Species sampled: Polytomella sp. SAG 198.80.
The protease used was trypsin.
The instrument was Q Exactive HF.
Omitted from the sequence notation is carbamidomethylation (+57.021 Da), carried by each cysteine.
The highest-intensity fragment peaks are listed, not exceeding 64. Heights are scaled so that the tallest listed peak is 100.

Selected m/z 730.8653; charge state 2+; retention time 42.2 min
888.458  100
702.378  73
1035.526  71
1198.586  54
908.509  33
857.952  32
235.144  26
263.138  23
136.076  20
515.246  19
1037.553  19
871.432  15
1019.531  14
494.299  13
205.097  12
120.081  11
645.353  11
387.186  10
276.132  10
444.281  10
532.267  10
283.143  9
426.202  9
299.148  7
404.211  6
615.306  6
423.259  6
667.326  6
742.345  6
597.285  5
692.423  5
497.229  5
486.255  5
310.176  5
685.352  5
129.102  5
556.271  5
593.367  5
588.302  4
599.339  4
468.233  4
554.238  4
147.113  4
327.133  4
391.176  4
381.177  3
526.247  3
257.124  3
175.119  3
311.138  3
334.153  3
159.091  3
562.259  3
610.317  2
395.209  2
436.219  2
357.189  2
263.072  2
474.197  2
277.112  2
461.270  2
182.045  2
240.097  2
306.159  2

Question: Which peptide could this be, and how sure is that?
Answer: VYYFWGLQQEK
Match confidence: 0.99

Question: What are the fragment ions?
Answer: 888.458 y7+ | 702.378 y6+ | 1035.526 y8+ | 1198.586 y9+ | 235.144 a2+ | 263.138 b2+ | 136.076 Y immonium | 515.246 y4-NH3+ | 871.432 y7-NH3+ | 120.081 F immonium | 645.353 y5+ | 387.186 y3-NH3+ | 532.267 y4+ | 283.143 internal YF-CO | 426.202 b3+ | 404.211 y3+ | 685.352 y6-NH3+ | 129.102 y1-H2O+ | 554.238 internal YFWG | 147.113 y1+ | 327.133 internal YY | 391.176 internal FWG | 257.124 internal QQ | 311.138 internal YF | 334.153 internal FW | 159.091 W immonium | 436.219 y7-NH3++ | 357.189 internal WGL | 306.159 internal FW-CO

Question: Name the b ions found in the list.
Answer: b2 and b3.

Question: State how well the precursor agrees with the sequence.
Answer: The calculated m/z equals 730.8641; accordingly, the error equals +1.7 ppm.